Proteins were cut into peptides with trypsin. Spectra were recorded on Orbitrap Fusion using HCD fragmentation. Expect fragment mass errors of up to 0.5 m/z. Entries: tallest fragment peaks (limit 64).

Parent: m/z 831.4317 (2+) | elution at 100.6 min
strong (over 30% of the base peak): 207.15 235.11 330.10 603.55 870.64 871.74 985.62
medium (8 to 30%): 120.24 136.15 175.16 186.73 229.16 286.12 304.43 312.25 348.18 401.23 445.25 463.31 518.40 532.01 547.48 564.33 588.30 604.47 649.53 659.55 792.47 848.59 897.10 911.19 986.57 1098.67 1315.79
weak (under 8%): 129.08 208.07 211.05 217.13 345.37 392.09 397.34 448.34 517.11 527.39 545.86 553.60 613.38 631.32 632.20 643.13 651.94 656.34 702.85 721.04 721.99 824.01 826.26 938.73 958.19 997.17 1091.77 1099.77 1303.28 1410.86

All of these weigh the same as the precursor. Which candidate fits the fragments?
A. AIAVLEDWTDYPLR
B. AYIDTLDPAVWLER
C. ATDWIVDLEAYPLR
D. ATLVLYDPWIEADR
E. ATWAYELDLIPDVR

Choice B (AYIDTLDPAVWLER). Count of matched b and y ions: 1 for A, 12 for B, 1 for C, 3 for D and 4 for E.

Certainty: secure, 99%
Fragment annotation: imm Y = 136.15, y1 = 175.16, a2 = 207.15, b2-H2O = 217.13, b2 = 235.11, y2-H2O = 286.12, y2 = 304.43, b3-H2O = 330.10, b3 = 348.18, b4-H2O = 445.25, b4 = 463.31, b5 = 564.33, y4 = 603.55, y4+i = 604.47, a6 = 649.53, b6-H2O = 659.55, b7 = 792.47, y7 = 870.64, y7+i = 871.74, y8 = 985.62, y9 = 1098.67, y9+i = 1099.77, y12-NH3 = 1410.86